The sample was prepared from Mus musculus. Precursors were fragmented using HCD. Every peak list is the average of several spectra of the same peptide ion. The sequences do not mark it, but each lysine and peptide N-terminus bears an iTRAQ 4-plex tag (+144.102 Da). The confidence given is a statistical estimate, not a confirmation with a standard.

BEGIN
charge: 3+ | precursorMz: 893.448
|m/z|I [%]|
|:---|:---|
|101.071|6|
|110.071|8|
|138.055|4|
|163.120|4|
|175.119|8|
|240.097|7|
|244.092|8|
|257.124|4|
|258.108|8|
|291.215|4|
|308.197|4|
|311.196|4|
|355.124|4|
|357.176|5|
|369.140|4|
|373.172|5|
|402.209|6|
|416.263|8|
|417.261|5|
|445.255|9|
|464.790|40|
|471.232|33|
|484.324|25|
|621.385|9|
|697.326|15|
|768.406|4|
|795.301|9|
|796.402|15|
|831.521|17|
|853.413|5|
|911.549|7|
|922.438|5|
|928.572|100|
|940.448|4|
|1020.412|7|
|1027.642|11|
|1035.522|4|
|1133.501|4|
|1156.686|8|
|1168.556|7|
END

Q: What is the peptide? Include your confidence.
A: EGAS[Phospho]PEVGSLDQQEVPPLHPVIR
Match confidence: 99%

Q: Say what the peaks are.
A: 101.071 [immonium Q], 110.071 [immonium H], 175.119 [y1], 240.097 [int(QE-H2O)], 244.092 [int(DQ)], 257.124 [int(QQ)], 258.108 [int(QE)], 308.197 [int(PPL)], 311.196 [y5^2], 357.176 [int(LDQ)], 373.172 [int(EVGS)], 402.209 [b3], 416.263 [y7^2], 445.255 [int(PPLH)], 464.790 [y8^2], 471.232 [b4-H3PO4], 484.324 [y4], 621.385 [y5], 697.326 [b6-H3PO4], 795.301 [b6], 796.402 [b7-H3PO4], 831.521 [y7], 853.413 [b8-H3PO4], 911.549 [y8-NH3], 928.572 [y8], 940.448 [b9-H3PO4], 1020.412 [b9-H2O], 1027.642 [y9], 1133.501 [b10-H2O], 1156.686 [y10], 1168.556 [b11-H3PO4]